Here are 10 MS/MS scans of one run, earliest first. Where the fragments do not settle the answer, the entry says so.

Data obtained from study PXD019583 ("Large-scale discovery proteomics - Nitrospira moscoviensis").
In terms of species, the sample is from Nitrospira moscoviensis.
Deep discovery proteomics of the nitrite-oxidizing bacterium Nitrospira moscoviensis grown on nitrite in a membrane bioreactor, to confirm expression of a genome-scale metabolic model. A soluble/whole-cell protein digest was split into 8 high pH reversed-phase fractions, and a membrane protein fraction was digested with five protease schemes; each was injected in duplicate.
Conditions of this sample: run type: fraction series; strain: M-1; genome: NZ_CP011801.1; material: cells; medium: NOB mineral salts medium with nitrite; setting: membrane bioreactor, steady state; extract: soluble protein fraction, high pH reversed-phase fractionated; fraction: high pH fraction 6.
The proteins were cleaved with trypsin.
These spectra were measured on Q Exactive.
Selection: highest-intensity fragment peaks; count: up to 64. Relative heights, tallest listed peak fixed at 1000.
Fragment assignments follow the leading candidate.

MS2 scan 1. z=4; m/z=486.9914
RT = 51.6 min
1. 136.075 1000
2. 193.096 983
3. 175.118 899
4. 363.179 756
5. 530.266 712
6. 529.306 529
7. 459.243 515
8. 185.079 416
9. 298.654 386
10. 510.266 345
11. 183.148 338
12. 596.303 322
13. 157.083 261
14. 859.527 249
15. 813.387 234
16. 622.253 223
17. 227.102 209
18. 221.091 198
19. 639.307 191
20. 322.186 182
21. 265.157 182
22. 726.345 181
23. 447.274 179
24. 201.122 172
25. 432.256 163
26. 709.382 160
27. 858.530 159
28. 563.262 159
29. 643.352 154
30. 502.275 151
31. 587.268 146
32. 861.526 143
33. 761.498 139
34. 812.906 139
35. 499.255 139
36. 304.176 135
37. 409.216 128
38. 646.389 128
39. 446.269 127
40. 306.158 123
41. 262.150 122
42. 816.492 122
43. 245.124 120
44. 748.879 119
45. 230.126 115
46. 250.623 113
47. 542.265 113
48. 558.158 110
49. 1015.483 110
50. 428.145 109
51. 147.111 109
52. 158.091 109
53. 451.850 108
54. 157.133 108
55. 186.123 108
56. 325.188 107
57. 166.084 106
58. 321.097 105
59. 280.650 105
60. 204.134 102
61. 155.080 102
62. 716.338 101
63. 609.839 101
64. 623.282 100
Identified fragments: {"y1": 175.118, "y2": 322.186, "y3": 459.243, "y3(2+)": 230.126, "y4": 596.303, "y4(2+)": 298.654, "y5": 709.382, "y12(3+)": 499.255, "y13(2+)": 812.906, "y13(3+)": 542.265, "b2": 221.091, "y1-NH3": 158.091, "y2-H2O": 304.176, "a2": 193.096, "int. RFPE": 530.266, "immonium Y": 136.075}
Candidates:
#1 GYVEGRFPEEALHHFR isolated at M+1 | high
Elemental formula: C89H126N26O24; Matched intensity: 42%; Bonds covered: 8 of 15; Protein: Pyruvate dehydrogenase E1 component (pdhA, A0A0K2GIK6); Observed mass: 1943.936 Da (M+1 peak); Order not shown by the fragments: G1-Y2, G5-A11

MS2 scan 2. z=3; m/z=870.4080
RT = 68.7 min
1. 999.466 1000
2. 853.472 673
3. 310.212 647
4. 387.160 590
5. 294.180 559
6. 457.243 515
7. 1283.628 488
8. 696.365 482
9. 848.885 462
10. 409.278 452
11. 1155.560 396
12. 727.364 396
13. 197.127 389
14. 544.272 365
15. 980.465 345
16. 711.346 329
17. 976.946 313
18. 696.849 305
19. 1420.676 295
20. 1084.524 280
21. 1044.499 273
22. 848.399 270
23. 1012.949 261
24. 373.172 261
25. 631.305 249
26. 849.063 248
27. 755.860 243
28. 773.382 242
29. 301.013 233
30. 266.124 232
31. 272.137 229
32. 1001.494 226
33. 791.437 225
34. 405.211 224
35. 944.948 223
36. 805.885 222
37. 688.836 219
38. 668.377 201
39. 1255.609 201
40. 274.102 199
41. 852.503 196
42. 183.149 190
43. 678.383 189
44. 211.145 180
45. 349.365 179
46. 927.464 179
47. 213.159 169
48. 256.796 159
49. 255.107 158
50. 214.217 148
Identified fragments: {"y2": 294.180, "y3": 457.243, "y6": 727.364, "y12(2+)": 755.860, "b2": 272.137, "b3": 387.160, "b6": 696.365, "b9": 999.466, "b11": 1155.560, "b12": 1283.628, "b13": 1420.676, "b15(2+)": 848.399, "b17(2+)": 976.946, "b2-NH3": 255.107, "int. PIV": 310.212, "int. TDVG": 373.172}
Candidates:
#1 DRDPIVSTDVGQHQM(ox)WAAQYFK isolated at M+1 | fairly high
Elemental formula: C115H170N32O36S; Matched intensity: 44%; Bonds covered: 13 of 21; Protein: Acetolactate synthase (ilvI, A0A0K2G8J7); Observed mass: 2608.202 Da (M+1 peak); Order not shown by the fragments: D1-R2, P4-V6, S7-D9, Q14-M15, A18-Q19, F21-K22

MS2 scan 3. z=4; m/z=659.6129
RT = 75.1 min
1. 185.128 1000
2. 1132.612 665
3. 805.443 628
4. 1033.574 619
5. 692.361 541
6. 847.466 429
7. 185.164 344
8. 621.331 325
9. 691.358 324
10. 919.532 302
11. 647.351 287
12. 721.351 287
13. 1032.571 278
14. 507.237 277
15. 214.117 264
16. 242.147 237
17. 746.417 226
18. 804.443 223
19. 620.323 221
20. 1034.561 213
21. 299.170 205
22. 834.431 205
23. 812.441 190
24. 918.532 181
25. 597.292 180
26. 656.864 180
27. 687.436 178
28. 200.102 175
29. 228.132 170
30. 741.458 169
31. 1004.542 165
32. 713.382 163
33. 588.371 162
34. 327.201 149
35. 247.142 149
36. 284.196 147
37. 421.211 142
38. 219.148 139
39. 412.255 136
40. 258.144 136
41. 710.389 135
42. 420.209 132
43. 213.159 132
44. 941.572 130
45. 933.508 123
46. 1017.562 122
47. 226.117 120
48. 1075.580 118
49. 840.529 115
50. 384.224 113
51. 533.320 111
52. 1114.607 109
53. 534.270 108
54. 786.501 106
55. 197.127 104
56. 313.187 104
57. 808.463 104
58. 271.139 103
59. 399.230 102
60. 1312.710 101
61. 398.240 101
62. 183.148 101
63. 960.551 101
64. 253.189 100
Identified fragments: {"y6": 741.458, "y7": 840.529, "y8": 941.572, "y12(2+)": 621.331, "y13": 1312.710, "y13(2+)": 656.864, "b3": 299.170, "b11": 1075.580, "y7-NH3(2+)": 412.255, "b7-H2O": 691.358, "b7-H2O isotope": 692.361}
Candidates:
#1 AVQQGPQGPIVFVAGAGDTVEIRPVK isolated at M+2 | low
Observed mass: 2634.422 Da (M+2 peak)

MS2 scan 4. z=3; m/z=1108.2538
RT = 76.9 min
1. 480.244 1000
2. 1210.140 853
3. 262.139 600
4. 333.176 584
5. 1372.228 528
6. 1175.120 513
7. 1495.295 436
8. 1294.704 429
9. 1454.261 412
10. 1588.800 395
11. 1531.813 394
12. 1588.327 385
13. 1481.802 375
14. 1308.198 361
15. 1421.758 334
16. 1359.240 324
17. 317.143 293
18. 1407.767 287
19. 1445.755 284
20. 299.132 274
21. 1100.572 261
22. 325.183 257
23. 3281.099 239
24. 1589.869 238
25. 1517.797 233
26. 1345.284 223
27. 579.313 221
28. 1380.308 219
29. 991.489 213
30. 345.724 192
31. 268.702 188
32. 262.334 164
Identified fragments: {"y2": 262.139, "y3": 333.176, "y4": 480.244, "y5": 579.313, "b3": 317.143, "b23(2+)": 1210.140, "b25(2+)": 1308.198, "b26(2+)": 1372.228, "b27(2+)": 1421.758, "b28(2+)": 1495.295, "b30(2+)": 1588.327, "y24-H2O(2+)": 1294.704, "b3-H2O": 299.132}
Candidates:
#1 SQTVAQTAPGARPPIRPLTEFEAPVQVFADK isolated at M+1 | fairly high
Elemental formula: C149H237N41O45; Matched intensity: 54%; Bonds covered: 8 of 30; Protein: Putative general secretion pathway protein D (NITMOv2_4575, A0A0K2GJ26); Observed mass: 3321.740 Da (M+1 peak); Order not shown by the fragments: S1-T3, V4-A23, P24-V25

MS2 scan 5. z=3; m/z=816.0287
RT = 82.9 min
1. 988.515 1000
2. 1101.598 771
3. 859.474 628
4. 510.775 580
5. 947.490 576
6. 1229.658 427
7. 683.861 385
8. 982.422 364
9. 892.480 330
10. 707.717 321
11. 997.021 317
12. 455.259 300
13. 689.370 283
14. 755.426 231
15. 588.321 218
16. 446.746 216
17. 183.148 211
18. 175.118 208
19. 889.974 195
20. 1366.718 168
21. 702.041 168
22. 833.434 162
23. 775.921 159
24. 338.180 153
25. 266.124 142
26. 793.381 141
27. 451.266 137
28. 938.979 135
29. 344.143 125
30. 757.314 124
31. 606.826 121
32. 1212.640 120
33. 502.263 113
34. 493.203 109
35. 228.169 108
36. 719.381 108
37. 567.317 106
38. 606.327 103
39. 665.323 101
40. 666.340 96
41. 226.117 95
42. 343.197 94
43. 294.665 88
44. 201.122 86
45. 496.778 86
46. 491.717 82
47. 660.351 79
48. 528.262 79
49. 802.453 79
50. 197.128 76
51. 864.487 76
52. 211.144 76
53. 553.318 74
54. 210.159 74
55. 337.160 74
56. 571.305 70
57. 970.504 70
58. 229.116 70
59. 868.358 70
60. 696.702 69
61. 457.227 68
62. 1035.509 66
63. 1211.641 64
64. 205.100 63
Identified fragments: {"y4": 493.203, "y6": 757.314, "y8": 982.422, "y8(2+)": 491.717, "b7": 868.358}
Candidates:
#1 FSNYC(cam)PVYYGLVPQTYC(cam)GEK isolated at M+1 | low
Observed mass: 2445.064 Da (M+1 peak)

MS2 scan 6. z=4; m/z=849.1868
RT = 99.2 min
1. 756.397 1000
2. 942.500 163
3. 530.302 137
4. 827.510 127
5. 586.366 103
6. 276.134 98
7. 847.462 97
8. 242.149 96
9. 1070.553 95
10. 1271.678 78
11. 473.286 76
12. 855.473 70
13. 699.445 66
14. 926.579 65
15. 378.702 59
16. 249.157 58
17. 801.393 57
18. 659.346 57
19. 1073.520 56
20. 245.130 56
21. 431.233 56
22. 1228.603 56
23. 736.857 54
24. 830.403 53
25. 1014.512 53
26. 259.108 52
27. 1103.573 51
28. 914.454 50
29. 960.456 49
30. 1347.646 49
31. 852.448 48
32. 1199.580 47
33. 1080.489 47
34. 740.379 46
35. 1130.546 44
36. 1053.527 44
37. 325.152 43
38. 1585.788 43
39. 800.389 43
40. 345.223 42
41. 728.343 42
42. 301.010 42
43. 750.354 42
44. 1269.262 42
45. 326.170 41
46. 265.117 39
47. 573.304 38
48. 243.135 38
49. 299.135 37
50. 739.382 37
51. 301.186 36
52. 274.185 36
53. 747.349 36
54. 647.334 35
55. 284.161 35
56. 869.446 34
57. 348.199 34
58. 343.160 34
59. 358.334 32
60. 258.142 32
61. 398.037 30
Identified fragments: {"y4": 431.233, "y5": 530.302, "y6": 659.346, "y7": 756.397, "y7(2+)": 378.702, "y8": 855.473, "y9": 942.500, "y10": 1070.553, "b2": 245.130, "b5": 573.304, "b9": 1073.520, "b10": 1130.546, "b13(2+)": 736.857, "b14": 1585.788, "y7-NH3": 739.382, "y10-NH3": 1053.527, "b13-NH3(2+)": 728.343, "b19-NH3(2+)": 1014.512, "int. LQ": 242.149, "int. TY": 265.117, "int. SVP": 284.161, "int. VPE": 326.170, "int. LND": 343.160, "y7-NH3 isotope": 740.379}
Candidates:
#1 LMNTLKQEDGLNDLSATVTYLQSVPEVNAAR isolated at M+3 | fairly high
Elemental formula: C145H240N40O51S; Matched intensity: 55%; Bonds covered: 13 of 30; Protein: Dienelactone hydrolase-like enzyme (NITMOv2_1414, A0A0K2GA41); Observed mass: 3392.718 Da (M+3 peak); Order not shown by the fragments: L1-M2, N3-L5, K6-D9, L11-D13, S15-L21, N28-R31

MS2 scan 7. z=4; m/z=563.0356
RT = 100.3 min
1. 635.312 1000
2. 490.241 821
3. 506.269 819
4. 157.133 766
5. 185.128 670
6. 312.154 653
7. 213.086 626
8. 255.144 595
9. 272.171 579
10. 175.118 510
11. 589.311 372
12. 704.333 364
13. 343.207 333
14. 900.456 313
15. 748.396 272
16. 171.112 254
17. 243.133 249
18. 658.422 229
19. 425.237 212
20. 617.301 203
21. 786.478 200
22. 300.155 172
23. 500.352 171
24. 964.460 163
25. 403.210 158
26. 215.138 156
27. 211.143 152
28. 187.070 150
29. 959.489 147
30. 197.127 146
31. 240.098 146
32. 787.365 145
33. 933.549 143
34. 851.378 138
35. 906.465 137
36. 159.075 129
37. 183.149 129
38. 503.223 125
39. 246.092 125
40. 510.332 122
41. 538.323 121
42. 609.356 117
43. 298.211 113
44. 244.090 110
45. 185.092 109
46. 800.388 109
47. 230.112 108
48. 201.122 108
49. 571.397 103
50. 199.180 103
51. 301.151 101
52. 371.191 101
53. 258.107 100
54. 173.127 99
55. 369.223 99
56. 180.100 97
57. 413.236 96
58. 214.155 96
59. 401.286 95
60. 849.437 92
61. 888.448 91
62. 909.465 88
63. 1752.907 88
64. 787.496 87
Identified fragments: {"y1": 175.118, "y2": 272.171, "y3": 343.207, "y4": 506.269, "y5": 635.312, "y6": 748.396, "y7": 849.437, "y8": 906.465, "b2": 171.112, "b5": 503.223, "y2-NH3": 255.144, "y5-H2O": 617.301, "y8-H2O": 888.448, "y9-H2O": 959.489, "int. AGT": 230.112, "int. DAG": 244.090, "int. ADA": 258.107, "int. LAD": 300.155, "int. NSV": 301.151, "int. IEQ": 371.191}
Candidates:
#1 AVMNSVIEQLADAGTIEYAPR isolated at M+1 | high
Elemental formula: C97H158N26O33S; Matched intensity: 38%; Bonds covered: 10 of 20; Protein: Translation initiation factor IF-3 (infC, A0A0K2G714); Observed mass: 2248.113 Da (M+1 peak); Order not shown by the fragments: A1-V2, M3-S5, V6-A13

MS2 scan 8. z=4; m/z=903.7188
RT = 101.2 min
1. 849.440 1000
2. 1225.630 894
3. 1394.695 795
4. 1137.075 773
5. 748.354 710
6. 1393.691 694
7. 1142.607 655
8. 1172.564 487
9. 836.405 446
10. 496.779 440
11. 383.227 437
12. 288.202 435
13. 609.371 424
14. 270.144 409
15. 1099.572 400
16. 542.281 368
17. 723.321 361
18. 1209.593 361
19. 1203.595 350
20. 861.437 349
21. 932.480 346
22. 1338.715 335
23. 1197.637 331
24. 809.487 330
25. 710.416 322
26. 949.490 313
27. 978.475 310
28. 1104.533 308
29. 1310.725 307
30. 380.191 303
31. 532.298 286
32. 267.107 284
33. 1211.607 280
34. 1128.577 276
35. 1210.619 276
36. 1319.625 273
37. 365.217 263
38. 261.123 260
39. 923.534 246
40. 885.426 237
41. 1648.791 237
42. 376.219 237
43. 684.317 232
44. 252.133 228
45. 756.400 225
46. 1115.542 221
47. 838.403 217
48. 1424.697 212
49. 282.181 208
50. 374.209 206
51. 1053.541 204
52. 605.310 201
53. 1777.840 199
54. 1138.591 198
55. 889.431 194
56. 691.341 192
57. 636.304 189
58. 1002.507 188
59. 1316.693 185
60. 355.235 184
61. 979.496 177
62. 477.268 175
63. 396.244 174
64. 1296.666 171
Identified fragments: {"y4": 376.219, "y5": 477.268, "y9": 849.440, "y10": 978.475, "y11": 1115.542, "y12": 1172.564, "y13": 1319.625, "y16": 1648.791, "y17": 1777.840, "y17(2+)": 889.431, "y19(2+)": 1002.507, "y22(2+)": 1137.075, "b5": 609.371, "b6": 710.416, "b7": 809.487, "b8": 923.534, "b9(2+)": 542.281, "b11": 1225.630, "b12": 1338.715, "y22-NH3(2+)": 1128.577, "b7-H2O(2+)": 396.244, "a11": 1197.637, "a12": 1310.725, "int. PAT-H2O": 252.133, "int. PAT": 270.144, "int. AIP": 282.181, "int. IPAT": 383.227}
Candidates:
#1 ERPLITVNC(cam)AAIPATLIESELFGHEPGAFTGATK isolated at M+1 | high
Elemental formula: C161H256N42O50S; Matched intensity: 45%; Bonds covered: 17 of 33; Protein: DNA-binding protein Fis / transcriptional regulator, Fis family (NITMOv2_0458, A0A0K2G7P6); Observed mass: 3610.846 Da (M+1 peak); Order not shown by the fragments: E1-I5, P13-T15, S19-L21, P26-F29, G31-K34

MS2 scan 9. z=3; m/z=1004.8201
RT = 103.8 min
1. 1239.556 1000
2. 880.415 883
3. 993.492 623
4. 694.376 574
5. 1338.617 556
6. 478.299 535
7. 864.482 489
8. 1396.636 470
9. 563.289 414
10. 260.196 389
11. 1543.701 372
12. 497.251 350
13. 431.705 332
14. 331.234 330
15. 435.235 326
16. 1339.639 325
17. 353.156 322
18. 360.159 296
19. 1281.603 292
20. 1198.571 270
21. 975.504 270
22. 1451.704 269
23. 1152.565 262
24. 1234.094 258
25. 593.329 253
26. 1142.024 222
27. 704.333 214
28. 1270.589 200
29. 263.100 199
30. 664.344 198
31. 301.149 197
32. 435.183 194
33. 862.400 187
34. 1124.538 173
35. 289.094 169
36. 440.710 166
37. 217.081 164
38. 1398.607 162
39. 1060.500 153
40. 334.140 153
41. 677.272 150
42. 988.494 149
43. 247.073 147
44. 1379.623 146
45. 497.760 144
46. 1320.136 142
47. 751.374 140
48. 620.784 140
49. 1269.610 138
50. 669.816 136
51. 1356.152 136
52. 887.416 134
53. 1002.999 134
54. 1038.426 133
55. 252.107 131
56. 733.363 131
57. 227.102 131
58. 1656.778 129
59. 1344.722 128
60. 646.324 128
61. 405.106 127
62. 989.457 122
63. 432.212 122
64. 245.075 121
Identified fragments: {"y2": 260.196, "y3": 331.234, "y4": 478.299, "y5": 593.329, "y6": 694.376, "y8": 864.482, "y10": 1152.565, "y11": 1281.603, "y12": 1396.636, "y13": 1543.701, "y14": 1656.778, "b2": 252.107, "b3": 353.156, "b5": 563.289, "b6": 664.344, "b7": 751.374, "b8": 880.415, "b8(2+)": 440.710, "b9": 993.492, "b9(2+)": 497.251, "y12-NH3": 1379.623, "b6-H2O": 646.324, "b7-H2O": 733.363, "b8-H2O": 862.400, "b8-H2O(2+)": 431.705, "b9-H2O": 975.504, "int. SE": 217.081, "int. DE": 245.075, "int. FD": 263.100, "int. C(cam)Q": 289.094, "int. DFA": 334.140, "int. DEC(cam)": 405.106, "int. TDFA": 435.183}
Candidates:
#1 HNTPITSELM(ox)DVLFDEC(cam)QGITDFAIK isolated at M+2 | fairly high
Elemental formula: C131H204N32O45S2; Matched intensity: 59%; Bonds covered: 18 of 25; Protein: Putative Tn7-like transposition protein C (NITMOv2_0118, A0A0K2G6J0); Observed mass: 3011.438 Da (M+2 peak); Order not shown by the fragments: H1-N2, P4-I5, M10-V12, C17-Q18, G19-I20, I25-K26

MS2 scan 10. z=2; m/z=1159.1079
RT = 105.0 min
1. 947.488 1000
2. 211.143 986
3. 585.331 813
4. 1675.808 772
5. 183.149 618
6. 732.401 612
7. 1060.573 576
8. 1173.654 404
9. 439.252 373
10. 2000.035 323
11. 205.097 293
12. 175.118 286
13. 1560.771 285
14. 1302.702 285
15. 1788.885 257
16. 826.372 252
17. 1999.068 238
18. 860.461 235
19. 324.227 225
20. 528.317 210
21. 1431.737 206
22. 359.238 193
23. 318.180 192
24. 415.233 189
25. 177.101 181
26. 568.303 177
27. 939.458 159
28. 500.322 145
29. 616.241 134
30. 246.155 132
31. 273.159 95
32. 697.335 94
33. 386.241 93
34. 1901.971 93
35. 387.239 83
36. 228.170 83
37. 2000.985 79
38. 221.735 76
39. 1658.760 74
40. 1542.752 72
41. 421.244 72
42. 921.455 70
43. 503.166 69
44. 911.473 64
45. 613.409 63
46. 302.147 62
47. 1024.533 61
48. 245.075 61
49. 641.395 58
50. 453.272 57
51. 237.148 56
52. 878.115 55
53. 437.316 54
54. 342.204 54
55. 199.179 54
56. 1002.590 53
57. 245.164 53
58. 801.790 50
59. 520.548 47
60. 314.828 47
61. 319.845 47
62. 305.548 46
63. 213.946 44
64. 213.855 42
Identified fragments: {"y1": 175.118, "y2": 246.155, "y3": 359.238, "y5": 585.331, "y6": 732.401, "y7": 860.461, "y8": 947.488, "y9": 1060.573, "y10": 1173.654, "y11": 1302.702, "y12": 1431.737, "y13": 1560.771, "y14": 1675.808, "y15": 1788.885, "y16": 1901.971, "b2": 205.097, "b3": 318.180, "b4": 415.233, "b5": 528.317, "b6": 641.395, "y5-NH3": 568.303, "y13-H2O": 1542.752, "y14-NH3": 1658.760, "a2": 177.101, "a4": 387.239, "a5": 500.322, "int. LP-CO": 183.149, "int. LP": 211.143, "int. DE": 245.075, "int. LPL": 324.227, "int. PLID": 439.252, "int. PLIDEE": 697.335}
Candidates:
#1 GFLPLIDEEELLSQFPELAR isolated at M+1 | high
Elemental formula: C107H166N24O33; Matched intensity: 79%; Bonds covered: 17 of 19; Protein: histidine kinase (cztS, A0A0K2G7R8); Observed mass: 2316.201 Da (M+1 peak); Order not shown by the fragments: G1-F2, P16-E17